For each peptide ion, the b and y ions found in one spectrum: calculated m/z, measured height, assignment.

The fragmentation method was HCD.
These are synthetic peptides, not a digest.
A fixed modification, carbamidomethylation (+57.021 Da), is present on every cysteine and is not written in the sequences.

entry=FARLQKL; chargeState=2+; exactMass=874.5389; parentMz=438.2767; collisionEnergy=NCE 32
  616.357 = 100 <b(5)>
  375.214 = 29 <b(3)>
  744.452 = 29 <b(6)>
  488.298 = 26 <b(4)>
  260.197 = 25 <y(2)>
  132.102 = 19 <y(1)>
  728.478 = 18 <y(6)>
  657.441 = 13 <y(5)>
  219.113 = 10 <b(2)>
  372.729 = 7 <b(6)++>
  308.682 = 3 <b(5)++>
$$$$

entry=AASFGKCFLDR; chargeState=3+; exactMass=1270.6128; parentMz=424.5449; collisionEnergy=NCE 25
  565.277 = 100 <y(9)++>
  448.226 = 36 <y(7)++>
  521.761 = 25 <y(8)++>
  600.795 = 21 <y(10)++>
  143.081 = 20 <b(2)>
  710.329 = 20 <y(5)>
  895.445 = 11 <y(7)>
  550.298 = 10 <y(4)>
  175.119 = 9 <y(1)>
  403.230 = 8 <y(3)>
  290.146 = 5 <y(2)>
  419.716 = 5 <y(6)++>
  230.114 = 3 <b(3)>
  838.424 = 2 <y(6)>
  355.668 = 1 <y(5)++>
  377.182 = 1 <b(4)>
  722.329 = 1 <b(7)>
$$$$

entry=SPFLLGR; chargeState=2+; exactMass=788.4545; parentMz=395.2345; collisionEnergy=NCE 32
  605.377 = 100 <y(5)>
  458.309 = 68 <y(4)>
  345.224 = 40 <y(3)>
  185.092 = 22 <b(2)>
  175.119 = 12 <y(1)>
  232.140 = 12 <y(2)>
  351.719 = 12 <y(6)++>
  332.160 = 8 <b(3)>
  702.430 = 6 <y(6)>
  615.350 = 2 <b(6)>
$$$$

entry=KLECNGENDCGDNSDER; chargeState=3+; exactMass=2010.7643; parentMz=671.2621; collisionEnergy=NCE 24
  792.312 = 100 <y(7)>
  530.722 = 40 <b(9)++>
  620.263 = 37 <y(5)>
  831.367 = 35 <b(7)>
  476.675 = 30 <y(8)++>
  952.343 = 30 <y(8)>
  735.290 = 29 <y(6)>
  1060.436 = 25 <b(9)>
  506.221 = 24 <y(4)>
  304.162 = 23 <y(2)>
  371.229 = 19 <b(3)>
  945.409 = 18 <b(8)>
  591.210 = 14 <y(10)++>
  534.188 = 12 <y(9)++>
  1067.369 = 12 <y(9)>
  419.188 = 11 <y(3)>
  702.324 = 11 <b(6)>
  645.302 = 10 <b(5)>
  242.186 = 9 <b(2)>
  610.737 = 9 <b(10)++>
  1181.412 = 7 <y(10)>
  175.119 = 6 <y(1)>
  696.761 = 6 <b(12)++>
  396.660 = 5 <y(7)++>
  473.208 = 5 <b(8)++>
  821.279 = 5 <y(14)++>
  1220.467 = 5 <b(10)>
  797.299 = 4 <b(14)++>
  310.635 = 3 <y(5)++>
  351.666 = 3 <b(6)++>
  416.187 = 3 <b(7)++>
  741.263 = 3 <y(13)++>
  753.783 = 3 <b(13)++>
  368.149 = 2 <y(6)++>
  639.248 = 2 <b(11)++>
  885.800 = 1 <y(15)++>
  1392.516 = 1 <b(12)>
$$$$

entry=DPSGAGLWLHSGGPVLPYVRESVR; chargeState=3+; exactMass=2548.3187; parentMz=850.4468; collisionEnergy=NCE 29
  826.947 = 100 <y(15)++>
  883.489 = 84 <y(16)++>
  976.529 = 83 <y(17)++>
  758.418 = 58 <y(14)++>
  1061.581 = 52 <y(19)++>
  598.283 = 42 <b(7)>
  1125.611 = 32 <y(21)++>
  714.902 = 29 <y(13)++>
  175.119 = 26 <y(1)>
  1169.127 = 22 <y(22)++>
  428.178 = 20 <b(5)>
  1033.071 = 19 <y(18)++>
  897.446 = 17 <b(9)>
  485.199 = 16 <b(6)>
  1097.100 = 13 <y(20)++>
  213.087 = 11 <b(2)>
  490.262 = 9 <y(4)>
  1034.505 = 9 <b(10)>
  1121.537 = 9 <b(11)>
  300.119 = 8 <b(3)>
  772.896 = 8 <b(16)++>
  657.880 = 6 <y(11)++>
  503.277 = 5 <y(8)++>
$$$$

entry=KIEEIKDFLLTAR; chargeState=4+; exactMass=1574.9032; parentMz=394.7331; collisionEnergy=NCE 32
  347.204 = 100 <y(3)>
  175.119 = 36 <y(1)>
  460.288 = 31 <y(4)>
  246.156 = 21 <y(2)>
  613.356 = 13 <b(5)>
  502.277 = 12 <b(8)++>
  428.742 = 7 <b(7)++>
  242.186 = 6 <b(2)>
  856.477 = 6 <b(7)>
  371.229 = 5 <b(3)>
  741.451 = 5 <b(6)>
  500.271 = 4 <b(4)>
  174.106 = 3 <y(3)++>
  230.648 = 2 <y(4)++>
  1003.546 = 2 <b(8)>
$$$$

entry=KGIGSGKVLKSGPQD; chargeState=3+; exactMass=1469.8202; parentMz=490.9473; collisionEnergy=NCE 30
  671.870 = 100 <y(14)++>
  744.389 = 94 <y(7)>
  628.378 = 78 <b(7)>
  631.305 = 55 <y(6)>
  364.227 = 45 <b(8)++>
  134.045 = 41 <y(1)>
  500.283 = 39 <b(6)>
  669.399 = 39 <b(14)++>
  843.457 = 37 <y(8)>
  359.156 = 25 <y(3)>
  586.817 = 25 <y(12)++>
  186.124 = 22 <b(2)>
  420.769 = 22 <b(9)++>
  503.210 = 18 <y(5)>
  556.843 = 18 <b(12)++>
  605.369 = 18 <b(13)++>
  299.208 = 16 <b(3)>
  643.359 = 16 <y(13)++>
  314.692 = 14 <b(7)++>
  356.229 = 14 <b(4)>
  443.261 = 14 <b(5)>
  484.816 = 14 <b(10)++>
  416.178 = 10 <y(4)>
  262.103 = 8 <y(2)>
  422.232 = 8 <y(8)++>
  840.530 = 8 <b(9)>
  486.280 = 4 <y(9)++>
  528.332 = 4 <b(11)++>
  372.698 = 2 <y(7)++>
  514.790 = 2 <y(10)++>
  558.306 = 2 <y(11)++>
$$$$

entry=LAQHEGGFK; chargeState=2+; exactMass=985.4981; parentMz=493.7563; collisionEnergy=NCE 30
  437.214 = 100 <y(8)++>
  674.326 = 97 <y(6)>
  147.113 = 88 <y(1)>
  802.384 = 49 <y(7)>
  537.267 = 43 <y(5)>
  408.224 = 40 <y(4)>
  873.421 = 39 <y(8)>
  185.128 = 36 <b(2)>
  840.400 = 36 <b(8)>
  693.331 = 26 <b(7)>
  337.666 = 13 <y(6)++>
  579.289 = 13 <b(5)>
  401.696 = 9 <y(7)++>
  450.246 = 8 <b(4)>
$$$$